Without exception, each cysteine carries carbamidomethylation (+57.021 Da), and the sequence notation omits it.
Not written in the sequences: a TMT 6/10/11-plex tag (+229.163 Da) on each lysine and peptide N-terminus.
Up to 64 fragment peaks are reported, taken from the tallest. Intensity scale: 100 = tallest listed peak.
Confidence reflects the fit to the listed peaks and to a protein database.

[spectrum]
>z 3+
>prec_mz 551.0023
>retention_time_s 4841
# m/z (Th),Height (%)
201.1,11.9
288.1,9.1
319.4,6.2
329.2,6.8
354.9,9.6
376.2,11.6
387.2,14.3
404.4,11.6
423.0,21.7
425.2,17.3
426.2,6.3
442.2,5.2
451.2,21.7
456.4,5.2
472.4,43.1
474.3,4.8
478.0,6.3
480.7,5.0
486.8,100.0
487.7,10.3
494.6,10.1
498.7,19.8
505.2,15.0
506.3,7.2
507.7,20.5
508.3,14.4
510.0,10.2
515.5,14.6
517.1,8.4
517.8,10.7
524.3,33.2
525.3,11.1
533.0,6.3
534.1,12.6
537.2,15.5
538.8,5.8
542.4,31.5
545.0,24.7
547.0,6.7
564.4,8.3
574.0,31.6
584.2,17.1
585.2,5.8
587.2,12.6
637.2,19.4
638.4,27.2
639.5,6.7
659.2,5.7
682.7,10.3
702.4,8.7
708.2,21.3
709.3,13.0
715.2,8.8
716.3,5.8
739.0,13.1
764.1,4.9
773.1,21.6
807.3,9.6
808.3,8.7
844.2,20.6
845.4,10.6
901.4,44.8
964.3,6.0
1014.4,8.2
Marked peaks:
y2+	288.1
y3+	425.2
y4+	524.3
y5+	637.2
y6+	708.2
y6++	354.9
y7+	807.3
y7++	404.4
y9++	534.1
b2+	456.4
b3+	584.2
b4+	715.2
b5+	844.2
b6++	472.4
b7+	1014.4
b7++	507.7
b8++	564.4
b10++	682.7
b11++	739.0
b7-H2O++	498.7
parent-H2O+++	545.0
y3+ isotope	426.2
y4+ isotope	525.3
b3+ isotope	585.2
b5+ isotope	845.4
Leading candidate: LIQMEVALVHIR
Conf.: very high
Runners-up: n/a
Modified residues: only the fixed ones
Matched intensity: 39%
Cleavages seen: 10 of 11
From protein: 2',5'-phosphodiesterase 12 (Pde12, Q3TIU4)
Residues: 467-478
Protein's organism: Mus musculus
Precursor neutral mass: 1649.985 Da

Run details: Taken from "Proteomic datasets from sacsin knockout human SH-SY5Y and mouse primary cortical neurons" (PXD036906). Sample species: Mus musculus. Protein digestion was performed with trypsin. Acquired with CID fragmentation. Fragments were measured at unit resolution, so match them within 0.5 m/z.